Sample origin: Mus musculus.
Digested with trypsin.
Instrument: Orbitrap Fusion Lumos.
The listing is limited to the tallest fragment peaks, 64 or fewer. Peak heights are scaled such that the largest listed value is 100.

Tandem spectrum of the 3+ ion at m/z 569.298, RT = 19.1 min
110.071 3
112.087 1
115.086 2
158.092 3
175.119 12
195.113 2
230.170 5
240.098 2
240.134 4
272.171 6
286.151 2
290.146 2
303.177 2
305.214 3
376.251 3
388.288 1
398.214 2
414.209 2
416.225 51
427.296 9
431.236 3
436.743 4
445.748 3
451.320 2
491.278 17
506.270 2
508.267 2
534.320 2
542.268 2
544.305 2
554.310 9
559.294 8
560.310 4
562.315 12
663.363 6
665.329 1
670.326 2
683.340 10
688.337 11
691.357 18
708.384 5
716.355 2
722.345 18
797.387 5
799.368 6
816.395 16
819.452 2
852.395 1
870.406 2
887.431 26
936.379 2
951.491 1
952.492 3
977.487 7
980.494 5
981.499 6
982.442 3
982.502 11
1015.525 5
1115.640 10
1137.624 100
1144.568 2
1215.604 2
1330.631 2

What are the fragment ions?
y1 at 175.119, y2 at 303.177, y3 at 431.236, y4 at 559.294, y5 at 688.337, y6 at 816.395, y7 at 887.431, b5 at 819.452, b6²⁺ at 445.748, y1-NH3 at 158.092, y2-NH3 at 286.151, y3-NH3 at 414.209, y4-NH3 at 542.268, y5-H2O at 670.326, y6-NH3 at 799.368, y7-NH3 at 870.406, b3-H2O at 240.098, b6-H2O²⁺ at 436.743, immonium R-NH3 at 112.087, tag ion at 305.214

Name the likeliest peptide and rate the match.
ADAEK[+304.2071]AQEQQQR
ID confidence: 0.99
Close rivals: nothing close

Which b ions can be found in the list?
b5 and b6.